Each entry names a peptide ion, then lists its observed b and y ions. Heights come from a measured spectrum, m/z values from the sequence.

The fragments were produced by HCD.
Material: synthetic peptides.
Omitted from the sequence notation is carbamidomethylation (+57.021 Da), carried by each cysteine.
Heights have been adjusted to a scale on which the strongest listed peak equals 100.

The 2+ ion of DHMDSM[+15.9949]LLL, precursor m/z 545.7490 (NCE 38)
mz 132.102 intens 58 y1
mz 245.186 intens 34 y2
mz 253.093 intens 43 b2
mz 384.134 intens 33 b3
mz 499.161 intens 37 b4
mz 586.193 intens 59 b5
mz 733.228 intens 100 b6
mz 846.312 intens 26 b7

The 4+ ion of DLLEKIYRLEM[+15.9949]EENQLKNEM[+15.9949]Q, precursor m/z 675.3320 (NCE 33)
mz 147.076 intens 100 y1
mz 229.118 intens 61 b2
mz 294.112 intens 12 y2
mz 342.202 intens 20 b3
mz 471.245 intens 10 b4
mz 516.298 intens 5 b8 2+
mz 537.197 intens 3 y4
mz 572.840 intens 1 b9 2+
mz 598.298 intens 5 b14 3+
mz 599.340 intens 2 b5
mz 637.361 intens 10 b10 2+
mz 640.984 intens 8 b15 3+
mz 665.292 intens 24 y5
mz 710.879 intens 10 b11 2+
mz 712.424 intens 6 b6
mz 721.377 intens 3 b17 3+
mz 743.361 intens 4 y17 3+
mz 759.391 intens 13 b18 3+
mz 775.400 intens 25 b12 2+
mz 778.376 intens 16 y6
mz 802.405 intens 16 b19 3+
mz 824.070 intens 2 y19 3+
mz 839.921 intens 20 b13 2+
mz 851.417 intens 5 b20 3+
mz 896.943 intens 17 b14 2+
mz 960.972 intens 15 b15 2+
mz 1017.514 intens 7 b16 2+

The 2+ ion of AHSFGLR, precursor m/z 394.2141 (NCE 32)
mz 175.119 intens 18 y1
mz 209.103 intens 54 b2
mz 296.135 intens 4 b3
mz 345.224 intens 6 y3
mz 358.696 intens 20 y6 2+
mz 492.293 intens 22 y4
mz 579.325 intens 100 y5
mz 716.384 intens 2 y6

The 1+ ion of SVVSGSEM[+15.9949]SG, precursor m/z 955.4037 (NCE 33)
mz 163.071 intens 15 y2
mz 187.108 intens 61 b2
mz 286.176 intens 32 b3
mz 310.107 intens 100 y3
mz 373.208 intens 20 b4
mz 430.230 intens 13 b5
mz 439.149 intens 13 y4
mz 517.262 intens 13 b6
mz 526.181 intens 16 y5
mz 583.203 intens 12 y6
mz 670.235 intens 63 y7
mz 769.303 intens 18 y8

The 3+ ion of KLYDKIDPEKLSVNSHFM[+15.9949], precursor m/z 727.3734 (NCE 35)
mz 166.053 intens 90 y1
mz 242.186 intens 37 b2
mz 313.122 intens 100 y2
mz 405.250 intens 21 b3
mz 438.745 intens 11 b7 2+
mz 450.181 intens 47 y3
mz 520.277 intens 79 b4
mz 537.213 intens 26 y4
mz 539.771 intens 26 y9 2+
mz 551.793 intens 16 b9 2+
mz 615.840 intens 21 b10 2+
mz 648.372 intens 26 b5
mz 651.255 intens 37 y5
mz 652.819 intens 47 y11 2+
mz 672.382 intens 11 b11 2+
mz 710.332 intens 5 y12 2+
mz 750.324 intens 26 y6
mz 761.456 intens 21 b6
mz 830.922 intens 11 y14 2+
mz 837.356 intens 84 y7
mz 876.483 intens 79 b7
mz 888.435 intens 11 y15 2+
mz 950.440 intens 42 y8
mz 969.967 intens 16 y16 2+
mz 1026.509 intens 5 y17 2+
mz 1078.535 intens 11 y9
mz 1102.578 intens 26 b9
mz 1304.630 intens 11 y11

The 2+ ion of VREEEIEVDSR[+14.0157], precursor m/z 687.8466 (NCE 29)
mz 189.135 intens 4 y1
mz 256.177 intens 1 b2
mz 276.167 intens 94 y2
mz 490.262 intens 2 y4
mz 550.267 intens 1 b9 2+
mz 619.305 intens 2 y5
mz 643.305 intens 4 b5
mz 732.389 intens 4 y6
mz 861.431 intens 2 y7
mz 885.431 intens 5 b7
mz 1099.527 intens 100 b9
mz 1119.516 intens 5 y9
mz 1186.559 intens 6 b10

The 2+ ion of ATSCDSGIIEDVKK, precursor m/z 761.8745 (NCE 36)
mz 147.113 intens 37 y1
mz 173.092 intens 48 b2
mz 260.124 intens 2 b3
mz 275.208 intens 83 y2
mz 374.276 intens 60 y3
mz 489.303 intens 59 y4
mz 535.182 intens 5 b5
mz 618.346 intens 66 y5
mz 632.316 intens 20 y11 2+
mz 675.832 intens 12 y12 2+
mz 731.430 intens 97 y6
mz 792.319 intens 4 b8
mz 844.514 intens 25 y7
mz 901.535 intens 70 y8
mz 988.567 intens 100 y9
mz 1103.594 intens 90 y10
mz 1263.625 intens 23 y11
mz 1350.657 intens 32 y12

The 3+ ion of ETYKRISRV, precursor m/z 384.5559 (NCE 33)
mz 118.086 intens 2 y1
mz 231.098 intens 1 b2
mz 274.187 intens 2 y2
mz 315.706 intens 34 y5 2+
mz 361.219 intens 19 y3
mz 379.753 intens 82 y6 2+
mz 439.740 intens 4 b7 2+
mz 461.285 intens 100 y7 2+
mz 474.303 intens 22 y4
mz 511.809 intens 44 y8 2+
mz 517.791 intens 9 b8 2+

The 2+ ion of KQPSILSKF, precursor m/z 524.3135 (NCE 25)
mz 166.086 intens 8 y1
mz 257.161 intens 13 b2
mz 294.181 intens 8 y2
mz 381.213 intens 9 y3
mz 396.237 intens 2 y7 2+
mz 441.774 intens 5 b8 2+
mz 460.266 intens 2 y8 2+
mz 494.297 intens 6 y4
mz 554.330 intens 5 b5
mz 667.414 intens 12 b6
mz 694.413 intens 2 y6
mz 754.446 intens 19 b7
mz 791.466 intens 100 y7
mz 882.541 intens 6 b8
mz 919.525 intens 14 y8

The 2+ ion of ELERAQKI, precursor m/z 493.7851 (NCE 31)
mz 132.102 intens 16 y1
mz 243.134 intens 12 b2
mz 260.197 intens 37 y2
mz 428.238 intens 43 b7 2+
mz 429.264 intens 13 y7 2+
mz 459.293 intens 7 y4
mz 599.315 intens 17 b5
mz 615.394 intens 15 y5
mz 727.373 intens 100 b6
mz 744.436 intens 58 y6
mz 855.468 intens 47 b7